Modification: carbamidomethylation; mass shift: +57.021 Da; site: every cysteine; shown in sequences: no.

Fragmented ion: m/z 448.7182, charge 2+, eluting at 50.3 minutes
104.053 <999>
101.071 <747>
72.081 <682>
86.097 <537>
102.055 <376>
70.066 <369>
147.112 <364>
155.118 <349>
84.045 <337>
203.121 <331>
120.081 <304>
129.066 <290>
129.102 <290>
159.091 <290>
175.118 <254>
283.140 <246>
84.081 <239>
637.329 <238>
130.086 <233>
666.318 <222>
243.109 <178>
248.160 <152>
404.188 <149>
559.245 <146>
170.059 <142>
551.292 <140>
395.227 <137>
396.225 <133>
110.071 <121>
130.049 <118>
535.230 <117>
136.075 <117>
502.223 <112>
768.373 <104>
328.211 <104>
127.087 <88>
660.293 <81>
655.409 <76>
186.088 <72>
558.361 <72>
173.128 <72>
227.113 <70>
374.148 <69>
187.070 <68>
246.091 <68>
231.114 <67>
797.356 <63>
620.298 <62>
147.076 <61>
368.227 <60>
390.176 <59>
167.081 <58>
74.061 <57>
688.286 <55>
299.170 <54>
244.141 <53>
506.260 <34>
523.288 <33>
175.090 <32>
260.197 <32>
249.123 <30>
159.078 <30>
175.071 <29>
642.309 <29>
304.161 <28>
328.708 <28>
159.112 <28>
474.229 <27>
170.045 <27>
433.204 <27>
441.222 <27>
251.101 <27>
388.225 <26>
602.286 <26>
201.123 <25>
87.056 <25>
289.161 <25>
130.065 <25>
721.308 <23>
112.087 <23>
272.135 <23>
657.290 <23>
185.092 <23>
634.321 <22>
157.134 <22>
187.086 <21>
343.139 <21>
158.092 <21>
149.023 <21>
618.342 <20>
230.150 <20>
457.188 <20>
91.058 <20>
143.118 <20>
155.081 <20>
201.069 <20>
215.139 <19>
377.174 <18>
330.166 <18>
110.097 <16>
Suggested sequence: GAMNQFTK (prob. 99%)
Calculated mass: 895.4222 Da; Error: -0.4 ppm; Backbone bonds with an ion: 6 of 7; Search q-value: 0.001
Fragment matches: 74.061 [imm. T]; 84.045 [imm. Q-NH3]; 84.081 [imm. K-NH3]; 87.056 [imm. N]; 101.071 [a2]; 104.053 [imm. M]; 120.081 [imm. F]; 129.066 [b2]; 129.102 [y1-H2O]; 130.086 [y1-NH3]; 147.112 [y1]; 230.150 [y2-H2O]; 248.160 [y2]; 374.148 [b4]; 390.176 [NQF internal]; 395.227 [y3]; 506.260 [y4-NH3]; 523.288 [y4]; 620.298 [y5-NH3]; 637.329 [y5]; 768.373 [y6]
Looks chimeric with: SREEGEPGQIIK (3+, m/z 448.24): 244.141 [b2]; 260.197 [y2]; 502.223 [b4]; 558.361 [y5]; 559.245 [b5]; 655.409 [y6]; 688.286 [b6]

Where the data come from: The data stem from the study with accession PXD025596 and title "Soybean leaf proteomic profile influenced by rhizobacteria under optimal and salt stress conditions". In terms of species, the sample is from Glycine max. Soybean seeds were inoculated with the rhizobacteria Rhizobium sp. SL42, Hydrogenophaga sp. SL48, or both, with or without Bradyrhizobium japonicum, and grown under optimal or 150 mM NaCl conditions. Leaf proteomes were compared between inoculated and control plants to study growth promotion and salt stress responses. Sample conditions: material: leaf; setting: growth chamber, vermiculite; time: 28 days after planting. The sample was digested using trypsin. Mass spectrometer: Q Exactive HF.